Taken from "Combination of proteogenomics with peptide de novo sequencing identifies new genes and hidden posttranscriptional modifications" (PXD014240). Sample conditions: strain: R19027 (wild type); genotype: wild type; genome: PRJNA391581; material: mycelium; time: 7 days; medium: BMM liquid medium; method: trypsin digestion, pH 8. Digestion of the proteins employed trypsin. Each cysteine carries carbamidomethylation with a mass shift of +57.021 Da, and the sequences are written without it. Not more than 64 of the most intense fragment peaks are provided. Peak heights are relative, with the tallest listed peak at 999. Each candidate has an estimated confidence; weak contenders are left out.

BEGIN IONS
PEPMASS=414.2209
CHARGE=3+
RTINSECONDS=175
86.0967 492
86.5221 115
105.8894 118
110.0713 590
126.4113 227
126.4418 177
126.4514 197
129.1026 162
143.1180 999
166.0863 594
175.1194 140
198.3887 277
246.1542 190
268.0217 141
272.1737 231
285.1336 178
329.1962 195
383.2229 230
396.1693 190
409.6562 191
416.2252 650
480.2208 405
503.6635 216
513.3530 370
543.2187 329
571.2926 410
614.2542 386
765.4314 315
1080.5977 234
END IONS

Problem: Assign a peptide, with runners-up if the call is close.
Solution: VM[Oxidation]TQHDKLPR
Confidence: 99%

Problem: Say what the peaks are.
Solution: 175.1194 y1 +R, 272.1737 y2 +P, 513.3530 y4 +KL, 765.4314 y6 +HD, 383.2229 y6(2+), 571.2926 y9(2+) +M[Oxidation]TQ, 86.0967 imm L/I, 110.0713 imm H

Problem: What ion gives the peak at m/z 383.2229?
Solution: At m/z 383.2229 the ion is y6(2+), which denotes the last 6 residues (HDKLPR), charge 2+.

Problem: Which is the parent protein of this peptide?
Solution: Pigment biosynthesis protein Ayg1 (SMACR_06814, A0A8S8ZN73), residues 124 to 133.